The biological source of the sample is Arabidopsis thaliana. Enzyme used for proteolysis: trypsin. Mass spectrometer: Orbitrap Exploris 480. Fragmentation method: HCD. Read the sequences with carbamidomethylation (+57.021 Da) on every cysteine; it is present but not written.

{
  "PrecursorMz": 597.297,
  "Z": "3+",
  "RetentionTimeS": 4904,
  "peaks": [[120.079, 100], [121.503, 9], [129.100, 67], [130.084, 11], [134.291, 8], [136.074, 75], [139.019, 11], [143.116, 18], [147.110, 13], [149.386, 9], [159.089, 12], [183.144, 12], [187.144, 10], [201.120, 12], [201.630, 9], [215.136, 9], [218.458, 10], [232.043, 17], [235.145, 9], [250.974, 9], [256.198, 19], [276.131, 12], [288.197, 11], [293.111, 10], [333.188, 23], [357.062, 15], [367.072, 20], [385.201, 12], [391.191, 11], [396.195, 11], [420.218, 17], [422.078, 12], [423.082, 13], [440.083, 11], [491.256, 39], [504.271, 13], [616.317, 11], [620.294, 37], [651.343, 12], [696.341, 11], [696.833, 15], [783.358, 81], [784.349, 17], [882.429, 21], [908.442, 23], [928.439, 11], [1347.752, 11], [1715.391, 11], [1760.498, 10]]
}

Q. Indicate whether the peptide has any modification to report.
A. No.

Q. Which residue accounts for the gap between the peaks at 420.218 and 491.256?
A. The gap equals 71.038 and corresponds to alanine (A), which has a residue mass of 71.037.

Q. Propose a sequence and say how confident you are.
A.
1) FKDIFQEVYEASWK (confidence 0.99)

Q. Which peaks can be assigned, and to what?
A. 120.08: imm. F, 129.10: y1-18, 130.08: y1-17, 136.07: imm. Y, 147.11: y1, 159.09: imm. W, 276.13: internal-FQ, 293.11: internal-YE, 333.19: y2, 391.19: b3, 420.22: y3, 491.26: y4, 504.27: b4, 620.29: y5, 651.34: b5, 783.36: y6, 882.43: y7, 908.44: b7

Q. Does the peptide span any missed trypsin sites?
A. 1 found, after K2.